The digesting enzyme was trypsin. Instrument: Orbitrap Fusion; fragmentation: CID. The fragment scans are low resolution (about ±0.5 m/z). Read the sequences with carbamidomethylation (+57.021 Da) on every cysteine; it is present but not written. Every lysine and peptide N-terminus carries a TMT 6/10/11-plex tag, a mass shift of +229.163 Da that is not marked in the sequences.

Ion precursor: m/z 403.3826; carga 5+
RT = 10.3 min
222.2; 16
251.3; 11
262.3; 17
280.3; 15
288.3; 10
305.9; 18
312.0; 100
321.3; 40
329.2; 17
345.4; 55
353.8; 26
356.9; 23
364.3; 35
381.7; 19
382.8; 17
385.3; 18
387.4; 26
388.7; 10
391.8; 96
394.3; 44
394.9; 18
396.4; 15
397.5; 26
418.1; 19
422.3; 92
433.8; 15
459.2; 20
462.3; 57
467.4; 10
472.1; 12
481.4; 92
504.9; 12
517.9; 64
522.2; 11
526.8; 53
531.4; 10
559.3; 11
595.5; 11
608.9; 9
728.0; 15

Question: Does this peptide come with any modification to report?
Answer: No modifications to list.

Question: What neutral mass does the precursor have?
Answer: A neutral mass of 2011.877 Da follows from (m/z − 1.00728) × 5.

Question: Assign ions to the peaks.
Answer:
  262.3 y2
  422.3 y3
  559.3 y4
  280.3 y4^2
  353.8 y5^2
  433.8 y6^2
  462.3 y7^2
  526.8 y8^2
  595.5 y9^2
  397.5 y9^3
  345.4 b1
  251.3 b2^2
  481.4 b5^2
  364.3 b6^3
  728.0 b9^2

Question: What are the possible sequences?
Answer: DRHWHEGCFHCSR
Conf.: almost certain, 99%

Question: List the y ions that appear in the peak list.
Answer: y2, y3, y4, y5, y6, y7, y8 and y9.

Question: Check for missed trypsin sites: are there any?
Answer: The chain stayed uncut after R2, which makes 1.